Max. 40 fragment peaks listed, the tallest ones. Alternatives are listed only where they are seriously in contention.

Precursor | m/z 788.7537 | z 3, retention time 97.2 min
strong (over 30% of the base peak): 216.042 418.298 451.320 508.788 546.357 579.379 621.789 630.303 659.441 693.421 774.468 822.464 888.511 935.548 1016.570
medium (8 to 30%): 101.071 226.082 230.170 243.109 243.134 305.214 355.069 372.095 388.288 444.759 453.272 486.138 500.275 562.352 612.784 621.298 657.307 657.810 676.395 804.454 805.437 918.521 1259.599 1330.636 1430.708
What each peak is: 451.32: y1 +K[+304.2071], 579.38: y2 +Q, 693.42: y3 +N, 822.46: y4 +E, 935.55: y5 +L, 418.30: b1 +[+304.2071]-L, 546.36: b2 +Q, 659.44: b3 +L, 774.47: b4 +D, 888.51: b5 +N, 1016.57: b6 +Q, 1259.60: b7 +Y[+79.9663], 1330.64: b8 +A, 562.35: y2-NH3, 676.40: y3-NH3, 804.45: y4-H2O, 805.44: y4-NH3, 918.52: y5-NH3, 243.11: int(NQ), 243.13: int(LE), 372.10: int(QY[+79.9663]), 486.14: int(NQY[+79.9663]), 101.07: Imm-Q, 216.04: Imm-Y(ph), 305.21: whole tag
First choice: [+304.2071]-LQLDNQY[+79.9663]AVLENQK[+304.2071]
Est. probability: 0.99
Other possibilities: n/a
Chemical formula: C89[13C]14H169N22[15N]4O34P
Mass error: +0.4 ppm
Bond coverage: 13 of 13
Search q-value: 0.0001
Protein match: Protein CDV3 homolog (CDV3, Q9UKY7)
Residues: 238-251
Precursor neutral mass: 2363.239 Da

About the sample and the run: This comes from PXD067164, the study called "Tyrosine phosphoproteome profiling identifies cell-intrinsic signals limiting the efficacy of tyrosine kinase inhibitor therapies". This one is from Homo sapiens. Experimental condition: material: cultured cancer cells; medium: RPMI-1640 with 10% FBS; extract: phosphotyrosine peptide immunoprecipitation then Fe-NTA enrichment. Protein digestion was performed with trypsin. The instrument in this experiment was Orbitrap Exploris 480; ions were fragmented by HCD.